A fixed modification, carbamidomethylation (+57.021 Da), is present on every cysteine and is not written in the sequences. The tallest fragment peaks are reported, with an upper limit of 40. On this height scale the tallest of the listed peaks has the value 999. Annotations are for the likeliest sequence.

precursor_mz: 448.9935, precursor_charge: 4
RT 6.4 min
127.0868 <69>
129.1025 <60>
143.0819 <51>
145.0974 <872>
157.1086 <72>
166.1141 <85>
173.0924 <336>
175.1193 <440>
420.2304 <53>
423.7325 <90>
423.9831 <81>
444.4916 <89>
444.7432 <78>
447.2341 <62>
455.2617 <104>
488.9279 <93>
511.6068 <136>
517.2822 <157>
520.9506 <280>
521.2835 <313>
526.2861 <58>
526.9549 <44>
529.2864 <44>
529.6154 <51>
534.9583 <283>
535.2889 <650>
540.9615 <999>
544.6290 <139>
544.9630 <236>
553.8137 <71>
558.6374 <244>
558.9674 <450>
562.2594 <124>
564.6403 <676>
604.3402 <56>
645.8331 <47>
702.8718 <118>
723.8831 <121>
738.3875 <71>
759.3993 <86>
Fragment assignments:
175.1193 y1
166.1141 y2^2
553.8137 y9^2
604.3402 y10^2
455.2617 y11^3
517.2822 y13^3
540.9615 y14^3
564.6403 y15^3
423.7325 y15^4
173.0924 b2
157.1086 y1-18
145.0974 a2
444.4916 prec-18^4
143.0819 internal AA
423.9831 y15^4 M+1
444.7432 prec-18^4 M+1
Assignment: TAAADRTPARPQPERR (99%)
Mods: none
Calculated mass: 1791.9452 Da
Precursor mass error: -0.2 ppm
Backbone bonds with an ion: 8 of 15
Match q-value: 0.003
Source protein: H1.10 linker histone (H1f10, A0A991ENW0)
Residues: 192-207
Species: Mus musculus
Observed mass: 1791.945 Da

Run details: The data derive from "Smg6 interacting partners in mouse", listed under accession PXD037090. The sample was obtained from Mus musculus. The sample: material: testis lysate; treatment: immunoprecipitation with anti-SMG6. Protein cleavage by trypsin. Mass spectrometer LTQ Orbitrap Elite, fragmentation HCD.